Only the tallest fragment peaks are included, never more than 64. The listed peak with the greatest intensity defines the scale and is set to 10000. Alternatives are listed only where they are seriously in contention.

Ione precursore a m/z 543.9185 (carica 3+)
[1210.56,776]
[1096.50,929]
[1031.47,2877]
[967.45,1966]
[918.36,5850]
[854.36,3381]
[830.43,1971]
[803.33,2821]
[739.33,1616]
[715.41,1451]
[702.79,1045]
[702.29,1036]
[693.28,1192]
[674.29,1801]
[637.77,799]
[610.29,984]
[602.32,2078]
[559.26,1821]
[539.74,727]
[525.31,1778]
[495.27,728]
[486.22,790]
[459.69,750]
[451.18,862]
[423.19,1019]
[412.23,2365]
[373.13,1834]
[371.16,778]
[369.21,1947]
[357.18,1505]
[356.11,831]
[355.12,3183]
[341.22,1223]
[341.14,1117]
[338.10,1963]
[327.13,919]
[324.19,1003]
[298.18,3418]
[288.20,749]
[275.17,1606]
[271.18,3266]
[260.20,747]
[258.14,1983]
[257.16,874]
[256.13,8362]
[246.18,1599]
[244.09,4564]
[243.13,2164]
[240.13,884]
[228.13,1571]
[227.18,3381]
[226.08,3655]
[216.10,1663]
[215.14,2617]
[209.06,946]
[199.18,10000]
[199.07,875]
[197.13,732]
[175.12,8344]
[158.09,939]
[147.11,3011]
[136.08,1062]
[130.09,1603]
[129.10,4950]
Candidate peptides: {"LLENELDEDM(ox)HQK": "secure"}
Modifications: oxidation on M10; Formula: C67H108N18O27S; Monoisotopic mass: 1628.7352 Da; Error: -0.9 ppm; Intensity explained: 46%; Bond coverage: 9 of 12; Protein match: Phenazine biosynthesis-like domain-containing protein (PBLD, P30039); Species: Homo sapiens; Neutral mass: 1628.734 Da
Annotated peaks: 129.10 -> y1-H2O; 130.09 -> y1-NH3; 147.11 -> y1; 199.18 -> a2; 227.18 -> b2; 257.16 -> y2-H2O; 258.14 -> y2-NH3; 275.17 -> y2; 355.12 -> int. ENE-H2O; 357.18 -> int. LEN; 373.13 -> int. ENE; 412.23 -> y3; 459.69 -> y7(2+); 486.22 -> int. LENE; 495.27 -> y4-CH4SO; 559.26 -> y4; 610.29 -> y5-CH4SO; 637.77 -> y10(2+); 674.29 -> y5; 693.28 -> y11-H2O(2+); 702.29 -> y11(2+); 702.79 -> y11(2+) isotope; 739.33 -> y6-CH4SO; 803.33 -> y6; 854.36 -> y7-CH4SO; 918.36 -> y7; 967.45 -> y8-CH4SO

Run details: organism=Homo sapiens. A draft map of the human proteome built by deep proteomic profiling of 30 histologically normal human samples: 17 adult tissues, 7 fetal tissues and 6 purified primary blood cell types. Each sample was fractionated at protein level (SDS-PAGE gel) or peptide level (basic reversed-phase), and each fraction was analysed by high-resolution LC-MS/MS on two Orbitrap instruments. Tandem mass spectra were obtained by HCD.